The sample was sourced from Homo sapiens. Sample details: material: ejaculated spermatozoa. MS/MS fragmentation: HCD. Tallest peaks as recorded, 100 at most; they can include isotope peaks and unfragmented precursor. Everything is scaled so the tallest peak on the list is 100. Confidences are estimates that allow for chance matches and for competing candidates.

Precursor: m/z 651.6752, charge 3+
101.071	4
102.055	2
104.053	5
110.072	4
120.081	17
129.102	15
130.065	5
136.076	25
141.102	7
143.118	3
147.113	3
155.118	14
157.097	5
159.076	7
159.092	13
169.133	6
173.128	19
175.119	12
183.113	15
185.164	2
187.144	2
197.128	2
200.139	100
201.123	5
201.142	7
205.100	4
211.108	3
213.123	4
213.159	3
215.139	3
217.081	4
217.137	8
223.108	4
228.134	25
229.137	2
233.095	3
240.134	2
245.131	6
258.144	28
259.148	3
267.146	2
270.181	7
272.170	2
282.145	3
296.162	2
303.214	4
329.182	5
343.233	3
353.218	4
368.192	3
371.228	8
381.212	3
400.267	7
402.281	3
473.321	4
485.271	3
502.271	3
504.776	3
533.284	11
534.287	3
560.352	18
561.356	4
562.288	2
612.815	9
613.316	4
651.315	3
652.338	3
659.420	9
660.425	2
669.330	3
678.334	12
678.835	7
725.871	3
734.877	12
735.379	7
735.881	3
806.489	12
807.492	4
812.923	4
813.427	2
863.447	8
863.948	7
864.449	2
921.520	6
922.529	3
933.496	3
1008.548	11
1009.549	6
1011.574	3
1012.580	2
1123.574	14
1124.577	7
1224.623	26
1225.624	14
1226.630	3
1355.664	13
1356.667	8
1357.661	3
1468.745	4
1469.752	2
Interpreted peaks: 175.119 -> y1 | 303.214 -> y2 | 402.281 -> y3 | 473.321 -> y4 | 560.352 -> y5 | 659.420 -> y6 | 806.489 -> y7 | 921.520 -> y8 | 1008.548 -> y9 | 504.776 -> y9++ | 1123.574 -> y10 | 562.288 -> y10++ | 1224.623 -> y11 | 612.815 -> y11++ | 1355.664 -> y12 | 678.334 -> y12++ | 1468.745 -> y13 | 734.877 -> y13++ | 812.923 -> y15++ | 863.447 -> y16++ | 228.134 -> b2 | 329.182 -> b3 | 485.271 -> b5 | 669.330 -> y12-H2O++ | 725.871 -> y13-H2O++ | 211.108 -> b2-NH3 | 368.192 -> b4-H2O | 200.139 -> a2 | 129.102 -> int(GV-CO) | 157.097 -> int(GV) | 159.076 -> int(TG) | 185.164 -> int(VL-CO) | 187.144 -> int(IT-CO) | 197.128 -> int(IT-H2O) | 205.100 -> int(MT-CO) | 213.159 -> int(VL) | 215.139 -> int(IT) | 217.081 -> int(TD) | 217.137 -> int(LM-CO) | 233.095 -> int(MT) | 240.134 -> int(TGV-H2O) | 245.131 -> int(LM) | 258.144 -> int(TGV) | 270.181 -> int(GVL) | 371.228 -> int(ITGV) | 104.053 -> M immonium | 120.081 -> F immonium | 201.142 -> a2 isotope | 229.137 -> b2 isotope | 259.148 -> int(TGV) isotope | 561.356 -> y5 isotope | 613.316 -> y11++ isotope | 660.425 -> y6 isotope | 678.835 -> y12++ isotope | 735.379 -> y13++ isotope | 735.881 -> y13++ 2nd isotope | 807.492 -> y7 isotope | 813.427 -> y15++ isotope | 863.948 -> y16++ isotope | 864.449 -> y16++ 2nd isotope | 922.529 -> y8 isotope | 1009.549 -> y9 isotope | 1124.577 -> y10 isotope | 1225.624 -> y11 isotope | 1226.630 -> y11 2nd isotope | 1356.667 -> y12 isotope | 1357.661 -> y12 2nd isotope | 1469.752 -> y13 isotope
Likeliest peptide: NITGVLMTDSDFVSAVKR
Confidence: very high, 99%
PTMs: none
Error: +0.0 ppm
Intensity explained: 75%
Organism: Homo sapiens
Measured neutral mass: 1952.004 Da